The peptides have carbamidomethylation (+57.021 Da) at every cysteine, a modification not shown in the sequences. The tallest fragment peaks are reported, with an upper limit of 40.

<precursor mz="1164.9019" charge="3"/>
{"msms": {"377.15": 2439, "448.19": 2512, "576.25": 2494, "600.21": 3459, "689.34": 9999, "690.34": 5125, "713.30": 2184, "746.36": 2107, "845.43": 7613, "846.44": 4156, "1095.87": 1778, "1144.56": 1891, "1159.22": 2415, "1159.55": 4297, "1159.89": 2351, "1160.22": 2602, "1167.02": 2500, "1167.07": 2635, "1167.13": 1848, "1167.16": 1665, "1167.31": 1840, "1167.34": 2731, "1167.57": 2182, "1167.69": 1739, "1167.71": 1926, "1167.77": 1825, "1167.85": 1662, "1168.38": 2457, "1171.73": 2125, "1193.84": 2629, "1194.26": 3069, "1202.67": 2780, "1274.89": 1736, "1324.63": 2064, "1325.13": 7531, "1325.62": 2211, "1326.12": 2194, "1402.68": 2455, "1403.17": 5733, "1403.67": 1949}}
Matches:
#1 ASFAAQIGVPIIMHDYLTGGFTANTSLAM(+15.99)YCR	80%
#2 ASFAAQIGVPIIM(+15.99)HDYLTGGFTANTSLAMYCR	5%
Same sequence; the site is what is uncertain.
Explained peaks, taking the likeliest candidate: 377.15 (b4) | 448.19 (b5) | 576.25 (b6) | 689.34 (b7) | 690.34 (b7 iso1) | 746.36 (b8) | 845.43 (b9) | 846.44 (b9 iso1) | 1095.87 (b21^2+) | 1159.22 (prec-H2O^3+) | 1324.63 (y23^2+) | 1402.68 (y25^2+)

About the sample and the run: The sample analysed here came from Euglena gracilis. The sample: strain: NIES-48; material: cells; treatment: aerobic; medium: nitrogen-free modified Cramer-Myers medium pH 3.5; extract: K-epsilon-GG ubiquitin remnant peptide enrichment; method: timsTOF HT, 60 min gradient, DDA. The peptides come from proteins digested with trypsin. Fragment masses are of low resolution, good to about 0.5 m/z.